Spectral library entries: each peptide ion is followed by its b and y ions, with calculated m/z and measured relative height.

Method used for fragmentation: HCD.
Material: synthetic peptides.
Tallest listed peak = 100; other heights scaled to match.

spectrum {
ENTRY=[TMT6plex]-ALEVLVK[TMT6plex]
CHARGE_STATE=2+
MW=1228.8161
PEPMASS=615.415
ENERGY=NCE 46
ProductMz	height	assignment
301.207	59.0	b1
376.276	36.0	y1
414.291	32.0	b2
475.344	21.0	y2
543.334	100.0	b3
588.428	16.0	y3
642.402	44.0	b4
687.497	8.0	y4
755.486	21.0	b5
816.539	4.0	y5
854.555	4.0	b6
929.623	2.0	y6
}

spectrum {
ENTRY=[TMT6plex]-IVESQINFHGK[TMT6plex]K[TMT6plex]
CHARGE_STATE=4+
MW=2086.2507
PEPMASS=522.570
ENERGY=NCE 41
ProductMz	height	assignment
309.876	26.0	y4+++
343.254	49.0	b1
358.899	2.0	y5+++
367.270	7.0	y2++
376.276	19.0	y1
395.781	100.0	y3++
396.913	2.0	y6+++
442.323	63.0	b2
464.311	85.0	y4++
537.845	45.0	y5++
571.365	99.0	b3
594.866	56.0	y6++
651.408	14.0	y7++
658.397	56.0	b4
715.438	1.0	y8++
733.534	2.0	y2
758.954	2.0	y9++
786.456	64.0	b5
790.555	14.0	y3
823.475	2.0	y10++
873.009	2.0	y11++
899.540	9.0	b6
927.614	4.0	y4
1013.583	11.0	b7
1160.651	2.0	b8
}

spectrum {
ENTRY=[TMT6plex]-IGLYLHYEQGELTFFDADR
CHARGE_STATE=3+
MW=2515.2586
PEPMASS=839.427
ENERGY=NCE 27
ProductMz	height	assignment
175.119	30.0	y1
343.254	12.0	b1
361.183	23.0	y3
463.787	100.0	b6++
476.210	9.0	y4
545.318	40.0	b7++
609.840	85.0	b8++
623.278	15.0	y5
673.869	68.0	b9++
676.423	22.0	b4
702.380	23.0	b10++
766.901	54.0	b11++
770.347	28.0	y6
789.507	76.0	b5
823.443	43.0	b12++
864.387	23.0	y14++
871.394	39.0	y7
873.967	14.0	b13++
926.566	20.0	b6
984.479	23.0	y8
1170.543	31.0	y10
1298.601	13.0	y11
1427.644	19.0	y12
1590.707	12.0	y13
}

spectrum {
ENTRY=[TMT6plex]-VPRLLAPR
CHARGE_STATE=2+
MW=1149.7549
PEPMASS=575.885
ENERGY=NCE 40
ProductMz	height	assignment
175.119	100.0	y1
272.172	26.0	y2
329.239	89.0	b1
343.209	9.0	y3
348.242	3.0	b4++
404.784	8.0	b5++
411.769	41.0	y7++
440.303	15.0	b6++
456.293	7.0	y4
488.829	11.0	b7++
569.377	16.0	y5
582.393	9.0	b3
808.561	7.0	b5
822.531	34.0	y7
879.598	13.0	b6
}

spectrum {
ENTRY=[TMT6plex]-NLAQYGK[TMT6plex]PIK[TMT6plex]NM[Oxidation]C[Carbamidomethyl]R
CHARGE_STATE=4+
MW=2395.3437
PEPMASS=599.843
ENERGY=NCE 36
ProductMz	height	assignment
175.119	64.0	y1
335.150	16.0	y2
344.213	60.0	b1
457.297	76.0	b2
526.639	8.0	y9+++
528.334	76.0	b3
582.315	28.0	y7++
601.048	28.0	b10+++
617.371	100.0	b7++
623.680	4.0	y11+++
639.063	28.0	b11+++
647.359	8.0	y12+++
656.393	56.0	b4
685.053	8.0	y13+++
688.074	16.0	b12+++
722.440	8.0	b9++
741.418	28.0	b13+++
760.944	4.0	y8++
819.456	12.0	b5
870.986	8.0	y10++
876.478	12.0	b6
970.534	4.0	y12++
1163.623	4.0	y7
}

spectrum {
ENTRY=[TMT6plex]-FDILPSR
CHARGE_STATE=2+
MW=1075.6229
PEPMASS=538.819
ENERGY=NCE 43
ProductMz	height	assignment
175.119	43.0	y1
262.151	3.0	y2
359.204	24.0	y3
377.239	10.0	b1
472.288	9.0	y4
492.266	100.0	b2
585.372	46.0	y5
605.350	46.0	b3
700.399	8.0	y6
718.434	21.0	b4
}

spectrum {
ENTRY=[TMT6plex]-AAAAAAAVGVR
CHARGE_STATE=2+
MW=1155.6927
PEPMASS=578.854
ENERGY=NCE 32
ProductMz	height	assignment
175.119	52.0	y1
301.207	50.0	b1
331.209	6.0	y3
372.244	28.0	b2
430.277	5.0	y4
443.282	27.0	b3
501.314	8.0	y5
514.319	30.0	b4
572.352	11.0	y6
585.356	46.0	b5
643.389	20.0	y7
656.393	61.0	b6
714.426	36.0	y8
727.430	100.0	b7
785.463	52.0	y9
826.498	44.0	b8
856.500	96.0	y10
883.520	52.0	b9
982.588	21.0	b10
}

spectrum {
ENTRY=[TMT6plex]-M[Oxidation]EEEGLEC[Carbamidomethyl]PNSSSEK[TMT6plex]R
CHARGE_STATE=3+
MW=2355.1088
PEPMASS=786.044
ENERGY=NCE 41
ProductMz	height	assignment
175.119	92.0	y1
266.692	67.0	y2++
331.213	9.0	y3++
377.206	10.0	b1
418.245	8.0	y5++
461.761	17.0	y6++
518.783	5.0	y7++
532.377	42.0	y2
567.309	87.0	y8++
635.291	14.0	b3
647.325	63.0	y9++
711.846	16.0	y10++
768.388	8.0	y11++
796.899	38.0	y12++
821.355	41.0	b5
835.484	19.0	y5
861.420	23.0	y13++
922.516	26.0	y6
925.941	16.0	y14++
934.439	12.0	b6
990.463	14.0	y15++
1036.558	14.0	y7
1063.482	10.0	b7
1133.611	100.0	y8
1293.642	24.0	y9
1422.684	19.0	y10
1979.918	6.0	y15
}

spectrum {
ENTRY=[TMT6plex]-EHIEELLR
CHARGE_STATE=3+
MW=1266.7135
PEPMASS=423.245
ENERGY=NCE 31
ProductMz	height	assignment
175.119	21.0	y1
248.639	33.0	b2++
288.203	8.0	y2
305.182	6.0	b3++
359.213	43.0	b1
369.703	13.0	b4++
386.732	1.0	y6++
401.287	16.0	y3
434.224	12.0	b5++
455.261	2.0	y7++
490.766	1.0	b6++
496.272	100.0	b2
530.330	30.0	y4
609.356	3.0	b3
659.372	48.0	y5
772.456	6.0	y6
867.441	1.0	b5
}

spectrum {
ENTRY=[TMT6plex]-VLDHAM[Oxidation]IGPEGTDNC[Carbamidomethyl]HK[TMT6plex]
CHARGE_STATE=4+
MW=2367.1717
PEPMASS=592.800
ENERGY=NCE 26
ProductMz	height	assignment
257.171	14.3	y2++
337.186	10.0	y3++
347.708	32.9	b4++
376.276	25.7	y1
383.226	40.0	b5++
394.208	28.6	y4++
429.538	4.3	y9+++
451.721	5.7	y5++
456.744	85.7	b6++
486.240	1.4	y11+++
502.245	1.4	y6++
513.286	25.7	b7++
530.756	14.3	y7++
535.252	4.3	y12+++
541.797	34.3	b8++
557.350	17.1	b3
558.931	7.1	y13+++
590.323	1.4	b9++
595.277	1.4	y8++
604.617	7.1	y14+++
643.803	68.6	y9++
654.845	11.4	b10++
664.975	7.1	b16+++
672.314	100.0	y10++
683.355	5.7	b11++
694.409	18.6	b4
728.856	50.0	y11++
733.879	2.9	b12++
765.446	5.7	b5
787.408	2.9	y4
791.393	22.9	b13++
802.374	21.4	y12++
837.893	7.1	y13++
848.414	10.0	b14++
902.435	2.9	y5
928.429	7.1	b15++
1025.565	1.4	b7
1060.504	1.4	y7
1082.587	1.4	b8
}

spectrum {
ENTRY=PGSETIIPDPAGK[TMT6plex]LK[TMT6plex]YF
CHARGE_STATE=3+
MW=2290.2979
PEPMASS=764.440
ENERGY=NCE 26
ProductMz	height	assignment
155.081	6.1	b2
242.114	4.9	b3
371.156	15.9	b4
472.204	9.8	b5
585.288	18.3	b6
607.389	1.2	y6++
691.434	61.0	y8++
698.372	24.4	b7
748.948	3.7	y9++
797.474	100.0	y10++
799.492	3.7	y4
854.016	24.4	y11++
910.558	4.9	y12++
961.082	4.9	y13++
1069.119	2.4	y15++
}

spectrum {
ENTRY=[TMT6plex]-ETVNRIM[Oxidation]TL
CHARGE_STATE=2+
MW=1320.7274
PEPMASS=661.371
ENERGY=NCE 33
ProductMz	height	assignment
233.150	50.0	y2
359.213	100.0	b1
415.240	100.0	b5++
559.329	50.0	b3
}